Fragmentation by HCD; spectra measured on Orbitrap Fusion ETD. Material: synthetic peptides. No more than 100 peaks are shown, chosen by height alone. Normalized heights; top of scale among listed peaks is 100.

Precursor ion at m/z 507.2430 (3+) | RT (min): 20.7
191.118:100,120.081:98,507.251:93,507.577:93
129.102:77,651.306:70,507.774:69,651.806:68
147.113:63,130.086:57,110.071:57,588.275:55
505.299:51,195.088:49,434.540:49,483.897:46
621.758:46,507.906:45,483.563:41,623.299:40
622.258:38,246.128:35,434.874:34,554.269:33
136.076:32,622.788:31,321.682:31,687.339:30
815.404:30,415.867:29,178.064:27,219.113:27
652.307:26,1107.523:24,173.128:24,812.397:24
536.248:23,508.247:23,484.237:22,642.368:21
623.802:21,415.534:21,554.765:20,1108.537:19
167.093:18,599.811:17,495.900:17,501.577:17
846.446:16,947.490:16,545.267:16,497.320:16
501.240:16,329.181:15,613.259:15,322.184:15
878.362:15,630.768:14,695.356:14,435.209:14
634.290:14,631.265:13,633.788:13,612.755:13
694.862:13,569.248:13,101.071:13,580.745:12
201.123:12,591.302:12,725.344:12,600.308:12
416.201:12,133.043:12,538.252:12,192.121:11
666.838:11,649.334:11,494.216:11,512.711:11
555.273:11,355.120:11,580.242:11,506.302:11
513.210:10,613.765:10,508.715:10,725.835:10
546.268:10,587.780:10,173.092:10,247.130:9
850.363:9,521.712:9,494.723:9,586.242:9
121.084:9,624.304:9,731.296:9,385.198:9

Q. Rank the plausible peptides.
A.
* AFGHC[Carbamidomethyl]TGFHGSTLK	very strong, 99%

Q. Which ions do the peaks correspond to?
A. 110.071 -> imm H, 120.081 -> imm F, 121.084 -> imm F isotope, 129.102 -> y1-H2O, 130.086 -> y1-NH3, 133.043 -> imm C(cam), 147.113 -> y1, 167.093 -> int GH-CO, 191.118 -> a2, 192.121 -> a2 isotope, 195.088 -> int GH, 219.113 -> b2, 321.682 -> y6 2+, 322.184 -> y6 2+ isotope, 355.120 -> int GHC[Carbamidomethyl], 415.534 -> y11 3+, 415.867 -> y11 3+ isotope, 416.201 -> y11 3+ 2nd isotope, 434.540 -> y12 3+, 434.874 -> y12 3+ isotope, 435.209 -> y12 3+ 2nd isotope, 483.563 -> y13 3+, 483.897 -> y13 3+ isotope, 484.237 -> y13 3+ 2nd isotope, 501.240 -> prec-H2O 3+, 501.577 -> prec-H2O 3+ isotope, 505.299 -> y5, 506.302 -> y5 isotope, 545.267 -> y10-H2O 2+, 554.269 -> y10 2+, 554.765 -> y10 2+ isotope, 555.273 -> y10 2+ 2nd isotope, 580.242 -> b11 2+, 580.745 -> b11 2+ isotope, 621.758 -> b12-H2O 2+, 622.258 -> b12-H2O 2+ isotope, 622.788 -> y11 2+, 623.299 -> y11 2+ isotope, 623.802 -> y11 2+ 2nd isotope, 624.304 -> y11 2+ 3rd isotope, 630.768 -> b12 2+, 631.265 -> b12 2+ isotope, 651.306 -> y12 2+, 651.806 -> y12 2+ isotope, 652.307 -> y12 2+ 2nd isotope, 731.296 -> b7, 846.446 -> y8, 850.363 -> a8, 878.362 -> b8, 947.490 -> y9, 1107.523 -> y10, 1108.537 -> y10 isotope